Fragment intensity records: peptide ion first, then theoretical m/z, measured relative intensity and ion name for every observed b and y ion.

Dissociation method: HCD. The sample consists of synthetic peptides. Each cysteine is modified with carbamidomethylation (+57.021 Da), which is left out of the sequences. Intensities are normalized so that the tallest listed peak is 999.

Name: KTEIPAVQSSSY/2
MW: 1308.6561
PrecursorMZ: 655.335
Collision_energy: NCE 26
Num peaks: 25
182.081 441 y1
230.150 41 b2
269.113 601 y2
320.687 13 b6^2
356.145 96 y3
359.193 53 b3
370.221 96 b7^2
434.250 142 b8^2
443.177 116 y4
472.277 999 b4
477.766 127 b9^2
521.282 19 b10^2
564.798 20 b11^2
569.329 35 b5
571.236 272 y5
640.366 283 b6
670.304 67 y6
739.435 663 b7
741.341 18 y7
838.394 873 y8
867.493 402 b8
951.478 32 y9
954.525 201 b9
1041.557 303 b10
1128.589 162 b11

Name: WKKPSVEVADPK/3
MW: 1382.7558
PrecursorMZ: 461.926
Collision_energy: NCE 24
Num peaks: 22
147.113 61 y1
244.166 919 y2
265.153 3 y5^2
315.182 29 b2
359.193 4 y3
363.719 3 b6^2
428.240 30 b7^2
430.230 14 y4
443.277 10 b3
471.251 3 y9^2
477.774 72 b8^2
513.293 48 b9^2
529.298 25 y5
535.298 22 y10^2
570.806 999 b10^2
599.346 21 y11^2
658.341 25 y6
726.430 14 b6
757.409 3 y7
855.472 26 b7
941.494 13 y9
954.541 39 b8

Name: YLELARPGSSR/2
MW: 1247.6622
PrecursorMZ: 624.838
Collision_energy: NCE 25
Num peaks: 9
175.119 558 y1
277.155 476 b2
406.197 310 b3
406.204 310 y4
422.240 999 b7^2
422.243 999 y8^2
503.257 753 y5
746.420 436 b6
1074.558 169 b10